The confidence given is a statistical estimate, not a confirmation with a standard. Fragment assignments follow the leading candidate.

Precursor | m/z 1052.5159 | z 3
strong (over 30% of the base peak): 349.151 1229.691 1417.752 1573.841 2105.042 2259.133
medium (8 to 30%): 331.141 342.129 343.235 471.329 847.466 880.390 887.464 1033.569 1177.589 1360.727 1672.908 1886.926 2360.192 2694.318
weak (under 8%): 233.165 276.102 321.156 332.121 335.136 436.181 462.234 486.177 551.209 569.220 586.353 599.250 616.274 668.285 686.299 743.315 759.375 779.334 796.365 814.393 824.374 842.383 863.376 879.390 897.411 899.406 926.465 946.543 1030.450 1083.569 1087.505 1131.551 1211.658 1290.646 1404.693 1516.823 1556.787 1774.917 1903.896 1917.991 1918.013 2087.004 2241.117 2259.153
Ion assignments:
m/z 343.24: y3 +PVK
m/z 471.33: y4 +K
m/z 586.35: y5 +D
m/z 847.47: y7 +NF
m/z 946.54: y8 +V
m/z 1033.57: y9 +S
m/z 1229.69: y11 +PV
m/z 1360.73: y12 +M
m/z 1417.75: y13 +G
m/z 1516.82: y14 +V
m/z 1573.84: y15 +G
m/z 1672.91: y16 +V
m/z 1918.01: y19 +GST
m/z 2259.13: y22 +PED
m/z 2360.19: y23 +T
m/z 2694.32: y26 +GNY
m/z 349.15: b3 +NSF
m/z 462.23: b4 +I
m/z 796.37: b7 +GNY
m/z 897.41: b8 +T
m/z 2241.12: y22-H2O
m/z 331.14: b3-H2O
m/z 332.12: b3-NH3
m/z 616.27: b6-NH3
m/z 779.33: b7-NH3
m/z 880.39: b8-NH3
m/z 321.16: a3
m/z 335.14: internal GNY
m/z 342.13: internal PED
m/z 436.18: internal GNYT
Best match: NSFIGNYTPEDGSTVGVGMPVSVNFDKPVK 99%
Modified residues: none; Molecular formula: C140H215N35O46S; Theoretical neutral mass: 3154.5281 Da; Precursor mass error: -0.7 ppm; Intensity explained: 72%; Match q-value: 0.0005; From protein: L,D-transpeptidase LppS (lppS5, A0ABY3YZW5); Residues: 146-175; Organism: Streptomyces rimosus; Precursor neutral mass: 3154.526 Da; Residues whose order the peaks leave open: N1-F3, G5-Y7, P9-D11, G12-T14, P20-V21, N24-F25, P28-K30

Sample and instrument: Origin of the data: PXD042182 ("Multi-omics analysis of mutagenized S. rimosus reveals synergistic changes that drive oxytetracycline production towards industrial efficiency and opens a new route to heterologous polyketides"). Sample source (organism): Streptomyces rimosus subsp. rimosus. The sample: material: cells. Digestion protease: trypsin. These spectra were measured on Q Exactive HF. Charge deconvolution was applied to those fragments whose charge was readable.